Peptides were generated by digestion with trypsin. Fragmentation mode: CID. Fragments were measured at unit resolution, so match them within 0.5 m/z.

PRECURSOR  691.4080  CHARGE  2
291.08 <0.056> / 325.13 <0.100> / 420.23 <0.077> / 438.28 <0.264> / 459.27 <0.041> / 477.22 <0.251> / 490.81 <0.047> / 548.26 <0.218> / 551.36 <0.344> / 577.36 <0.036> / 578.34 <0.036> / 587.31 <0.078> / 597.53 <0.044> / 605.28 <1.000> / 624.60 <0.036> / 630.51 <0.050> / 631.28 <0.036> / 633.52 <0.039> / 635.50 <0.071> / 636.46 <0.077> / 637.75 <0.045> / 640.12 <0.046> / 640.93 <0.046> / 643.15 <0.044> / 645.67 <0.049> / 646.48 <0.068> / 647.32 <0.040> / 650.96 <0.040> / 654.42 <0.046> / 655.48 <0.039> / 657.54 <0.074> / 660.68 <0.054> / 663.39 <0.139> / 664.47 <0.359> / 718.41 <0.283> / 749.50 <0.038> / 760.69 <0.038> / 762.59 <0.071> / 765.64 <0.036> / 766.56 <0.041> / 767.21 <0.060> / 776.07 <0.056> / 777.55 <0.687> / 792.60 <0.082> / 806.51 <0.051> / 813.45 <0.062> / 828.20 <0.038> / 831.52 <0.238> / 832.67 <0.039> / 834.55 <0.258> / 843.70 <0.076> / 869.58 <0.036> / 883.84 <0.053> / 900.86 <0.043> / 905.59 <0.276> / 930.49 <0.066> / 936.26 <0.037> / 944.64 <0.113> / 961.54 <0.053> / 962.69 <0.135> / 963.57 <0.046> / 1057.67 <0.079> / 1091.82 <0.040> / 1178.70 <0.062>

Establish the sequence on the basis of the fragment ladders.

The precursor appears at m/z 691.4080 with charge 2+; its neutral mass is 1380.801 Da.

y series (read from the C-terminus; start 19.018, water plus a proton):
y(n) 291.08: +272.06 = residues left unassigned
y(n) 477.22: +186.14 = a gap consistent with W, or A + D, or E + G, or S + V
y(n) 548.26: +71.04 = A
y(n) 605.28: +57.02 = G
y(n) 718.41: +113.13 = L/I
y(n) 831.52: +113.11 = L/I
y(n) 1057.67: +226.15 = a gap consistent with E + P, or L/I + L/I
From the final y ion to the whole peptide (MH+): 324.14 = residues left unassigned

Take a proton (1.007) as the start and read the b series from the N-terminus:
b(n) 325.13: +324.12 = residues left unassigned
b(n) 438.28: +113.15 = L/I
b(n) 551.36: +113.08 = L/I
b(n) 664.47: +113.11 = L/I
b(n) 777.55: +113.08 = L/I
b(n) 834.55: +57.00 = G
b(n) 905.59: +71.04 = A
b(n) 962.69: +57.10 = G
b(n) 1178.70: +216.01 = a gap consistent with D + T, or E + S
The last b ion falls 185.10 short of MH+ minus water, which corresponds to a gap consistent with A + N, or G + K/Q

Across the two ladders, b 962.69 to the complement of y 291.08: 129.05 = E
Across the two ladders, b 1178.70 to the complement of y 291.08: 86.96 = S

Sequence with mass gaps: (324.12 Da)LLLLGAGES(185.10 Da). Each L may be isoleucine.

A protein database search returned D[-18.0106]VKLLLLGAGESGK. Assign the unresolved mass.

324.12: D[-18.0106]VK, 324.180 by calculation
185.10: GK, 185.116 by calculation
The peptide's calculated mass is 1380.798 Da.

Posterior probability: 0.85
Peak assignments: y7 = 605.28; b7 = 777.55; b6 = 664.47; b5 = 551.36; y8 = 718.41; b9 = 905.59; b4 = 438.28; b8 = 834.55; y5 = 477.22; y9 = 831.52; y6 = 548.26; b10 = 962.69; y10 or b10-H2O = 944.64; b3 = 325.13; y11 = 1057.67; y7-H2O = 587.31; a6 = 636.46; b6-H2O = 646.48; b12 = 1178.70; y9-H2O = 813.45; y3 = 291.08; b10 isotope = 963.57; y5-H2O = 459.27; y9 isotope = 832.67